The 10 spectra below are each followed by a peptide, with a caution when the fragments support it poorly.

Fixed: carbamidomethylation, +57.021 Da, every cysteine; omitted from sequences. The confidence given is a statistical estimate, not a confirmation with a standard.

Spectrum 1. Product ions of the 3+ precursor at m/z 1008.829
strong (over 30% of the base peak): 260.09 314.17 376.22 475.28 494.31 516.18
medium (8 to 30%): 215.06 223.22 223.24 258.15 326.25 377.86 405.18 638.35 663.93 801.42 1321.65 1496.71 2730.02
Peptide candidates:
* LAEAGFGSVDVKQVEGDMLNYYYVTQK (60%)
Fragment annotation: 376.22 y3 | 314.17 b3 | 475.28 y4 | 801.42 y6 | 638.35 y5 | 405.18 EAGF internal | 258.15 y2-17

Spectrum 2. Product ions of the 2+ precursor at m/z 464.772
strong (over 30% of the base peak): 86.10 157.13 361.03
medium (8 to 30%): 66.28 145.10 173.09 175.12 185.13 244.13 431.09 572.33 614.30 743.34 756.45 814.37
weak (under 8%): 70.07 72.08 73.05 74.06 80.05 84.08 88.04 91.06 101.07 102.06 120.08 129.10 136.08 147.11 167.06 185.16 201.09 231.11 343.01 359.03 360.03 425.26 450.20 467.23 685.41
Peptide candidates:
* TAAIFHLR (99%)
Molecular formula: C43H69N13O10; Calculated monoisotopic mass: 927.5290 Da; Species: Nitrososphaera viennensis
Fragment annotation: 86.10 Imm-L/I | 157.13 AI-28 internal | 145.10 a2 | 173.09 b2 | 185.13 AI internal | 572.33 y4 | 756.45 y6 | 175.12 y1 | 244.13 b3 | 74.06 a1 | 685.41 y5 | 120.08 Imm-F | 425.26 y3

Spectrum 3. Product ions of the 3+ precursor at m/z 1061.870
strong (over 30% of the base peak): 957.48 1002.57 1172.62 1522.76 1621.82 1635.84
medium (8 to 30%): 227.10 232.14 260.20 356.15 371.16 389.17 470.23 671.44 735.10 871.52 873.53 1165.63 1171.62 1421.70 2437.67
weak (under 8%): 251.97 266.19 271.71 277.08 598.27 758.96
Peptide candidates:
* IKFNLSGANLDM(ox)ELPEETYMAEGLQIIK (60%)
Fragment annotation: 1621.82 y14 | 1002.57 y9 | 871.52 y8 | 1165.63 y10 | 260.20 y2 | 671.44 y6

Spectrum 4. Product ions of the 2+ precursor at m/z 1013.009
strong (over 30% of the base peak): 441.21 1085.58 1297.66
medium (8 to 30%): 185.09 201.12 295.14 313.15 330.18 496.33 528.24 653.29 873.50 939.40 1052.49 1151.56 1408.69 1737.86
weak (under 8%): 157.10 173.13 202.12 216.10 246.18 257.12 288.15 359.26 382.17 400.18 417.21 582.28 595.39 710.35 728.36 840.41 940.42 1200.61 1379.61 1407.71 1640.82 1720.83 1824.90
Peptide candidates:
* SLSPSQQPDPDMFVHIVK (99%)
Molecular formula: C90H141N23O28S; Calculated monoisotopic mass: 2024.0037 Da; Species: Nitrososphaera viennensis
Fragment annotation: 1297.66 y11 | 1085.58 y9 | 441.21 PSQQ internal | 1737.86 y15 | 1408.69 y12-17 | 313.15 PSQ internal | 496.33 y4 | 295.14 PSQ-18 internal | 185.09 SP internal | 873.50 y7 | 653.29 PSQQPD internal | 201.12 b2 | 728.36 b7 | 288.15 b3 | 173.13 a2 | 400.18 SPSQ internal | 257.12 QQ internal | 1824.90 y16 | 359.26 y3 | 246.18 y2 | 710.35 b7-18 | 1407.71 y12-18 | 582.28 b6-18 | 1640.82 y14 | 595.39 y5 | 157.10 SP-28 internal | 1720.83 y15-17 | 216.10 SQ internal | 1200.61 y10

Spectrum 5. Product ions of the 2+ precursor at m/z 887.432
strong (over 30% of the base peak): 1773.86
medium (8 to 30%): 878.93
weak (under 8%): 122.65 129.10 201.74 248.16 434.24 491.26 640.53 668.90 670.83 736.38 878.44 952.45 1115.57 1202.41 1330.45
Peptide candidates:
* ESVDEVHRSPFGWTK (90%)
Molecular formula: C79H116N22O25; Calculated monoisotopic mass: 1772.8482 Da; Species: Nitrososphaera viennensis
Fragment annotation: 1773.86 precursor | 878.93 precursor-17^2+ | 248.16 y2 | 129.10 y1-18 | 878.44 precursor-18^2+ | 952.45 b8 | 491.26 y4 | 434.24 y3 | 1115.57 y9 | 670.83 b12^2+

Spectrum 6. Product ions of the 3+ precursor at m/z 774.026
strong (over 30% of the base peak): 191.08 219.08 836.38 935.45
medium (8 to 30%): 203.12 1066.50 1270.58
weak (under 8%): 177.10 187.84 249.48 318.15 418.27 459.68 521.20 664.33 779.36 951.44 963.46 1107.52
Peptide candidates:
* SMVSSGTGMLVGFMVGDMDATVK (99%)
Molecular formula: C97H162N24O33S4; Calculated monoisotopic mass: 2319.0619 Da; Species: Nitrososphaera viennensis
Fragment annotation: 836.38 y8 | 219.08 b2 | 935.45 y9 | 191.08 a2 | 1270.58 y12 | 1066.50 y10 | 951.44 b10 | 779.36 y7 | 1107.52 b12 | 318.15 b3 | 418.27 y4 | 664.33 y6

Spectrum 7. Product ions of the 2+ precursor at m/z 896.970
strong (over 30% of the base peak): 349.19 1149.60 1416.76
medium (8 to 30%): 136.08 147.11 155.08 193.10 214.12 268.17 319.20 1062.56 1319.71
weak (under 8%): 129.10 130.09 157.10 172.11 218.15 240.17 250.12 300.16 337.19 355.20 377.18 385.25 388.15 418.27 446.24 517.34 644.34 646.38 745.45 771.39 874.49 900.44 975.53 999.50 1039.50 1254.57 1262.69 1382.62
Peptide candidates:
* VGGYPGLSSTEVEVVTAK (99%)
Molecular formula: C79H129N19O28; Calculated monoisotopic mass: 1791.9254 Da; Species: Nitrososphaera viennensis
Fragment annotation: 1416.76 y14 | 349.19 a4 | 1149.60 y11 | 136.08 Imm-Y | 214.12 b3 | 1062.56 y10 | 268.17 PGL internal | 319.20 y3 | 155.08 PG internal | 1319.71 y13 | 147.11 y1 | 129.10 a2 | 418.27 y4 | 874.49 y8 | 377.18 b4 | 975.53 y9 | 644.34 b7 | 157.10 b2 | 355.20 PGLS internal | 1262.69 y12 | 646.38 y6 | 745.45 y7 | 218.15 y2 | 130.09 y1-17 | 517.34 y5

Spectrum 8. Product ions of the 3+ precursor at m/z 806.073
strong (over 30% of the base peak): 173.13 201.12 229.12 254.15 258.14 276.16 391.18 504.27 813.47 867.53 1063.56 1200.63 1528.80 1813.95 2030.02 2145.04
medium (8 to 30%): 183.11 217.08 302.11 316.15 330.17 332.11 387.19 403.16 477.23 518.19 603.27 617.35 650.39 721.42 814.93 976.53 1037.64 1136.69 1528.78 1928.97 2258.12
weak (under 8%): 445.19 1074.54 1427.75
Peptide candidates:
* ASLDTDWVTNLHSYPVIIDEK (99%)
Molecular formula: C109H166N26O36; Calculated monoisotopic mass: 2415.1958 Da; Species: Nitrososphaera viennensis
Fragment annotation: 813.47 y7 | 1200.63 y10 | 276.16 y2 | 1063.56 y9 | 254.15 b3-18 | 391.18 y3 | 1813.95 y15 | 2145.04 y18 | 173.13 SL-28 internal | 229.12 LD internal | 1528.80 y13 | 504.27 y4 | 2030.02 y17 | 258.14 y2-18 | 201.12 SL internal | 617.35 y5 | 976.53 y8 | 316.15 SLD internal | 387.19 b4 | 1928.97 y16 | 217.08 DT internal | 330.17 LDT internal | 183.11 SL-18 internal | 332.11 DTD internal | 603.27 b6 | 302.11 DW internal | 518.19 DTDW internal | 2258.12 y19 | 403.16 TDW internal | 445.19 LDTD internal | 1427.75 y12

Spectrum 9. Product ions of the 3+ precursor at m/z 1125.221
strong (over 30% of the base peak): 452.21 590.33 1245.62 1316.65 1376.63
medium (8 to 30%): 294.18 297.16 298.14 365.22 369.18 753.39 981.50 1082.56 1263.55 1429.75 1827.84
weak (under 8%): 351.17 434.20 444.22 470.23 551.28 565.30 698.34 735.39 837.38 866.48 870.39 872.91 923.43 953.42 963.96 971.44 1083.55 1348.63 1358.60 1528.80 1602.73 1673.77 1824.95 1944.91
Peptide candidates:
* VFQWHGDTYELPEAATVLAYTDLYPQAFK (99%)
Molecular formula: C160H225N35O46; Calculated monoisotopic mass: 3372.6343 Da; Species: Nitrososphaera viennensis
Fragment annotation: 590.33 y5 | 1376.63 b11 | 1245.62 y10 | 1316.65 y11 | 1429.75 y12 | 298.14 PEA internal | 1263.55 b10 | 753.39 y6 | 1082.56 y9 | 297.16 PQA internal | 369.18 b6-18^2+ | 1827.84 b16-18 | 981.50 y8 | 294.18 y2 | 365.22 y3 | 470.23 PEAAT internal | 866.48 y7 | 837.38 b14^2+ | 1602.73 b13 | 1348.63 a11 | 1528.80 y13 | 963.96 b17-18^2+ | 444.22 PQAF internal | 1673.77 b14 | 971.44 b8 | 698.34 b5 | 923.43 b16^2+ | 870.39 b7 | 953.42 b8-18 | 1944.91 b17 | 1358.60 b11-18 | 872.91 b15^2+

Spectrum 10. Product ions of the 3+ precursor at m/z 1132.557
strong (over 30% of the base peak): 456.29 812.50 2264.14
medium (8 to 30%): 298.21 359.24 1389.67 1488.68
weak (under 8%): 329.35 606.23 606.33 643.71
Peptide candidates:
* VDMVTVRENTEDVYLGWEFNADPGTVVALR (60%)
Fragment annotation: 812.50 y8 | 456.29 VTVR internal | 1488.68 b13 | 359.24 y3

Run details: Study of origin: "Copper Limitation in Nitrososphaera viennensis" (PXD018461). The analysed material came from Nitrososphaera viennensis EN76. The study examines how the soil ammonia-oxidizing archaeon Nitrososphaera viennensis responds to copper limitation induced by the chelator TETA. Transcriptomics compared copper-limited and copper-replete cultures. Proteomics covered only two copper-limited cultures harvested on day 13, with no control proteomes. Biomass filtered, bead-beating lysis, TRIzol protein extraction, methanol/acetone wash, in-solution Lys-C/trypsin digestion, desalting; 0.5 µg peptides on EASY-Spray C18, label-free DDA HCD on Q Exactive Plus. Protease used: trypsin. Spectra from Q Exactive Plus. Multiply charged fragments may be listed at their singly charged m/z, since the data were charge-deconvoluted.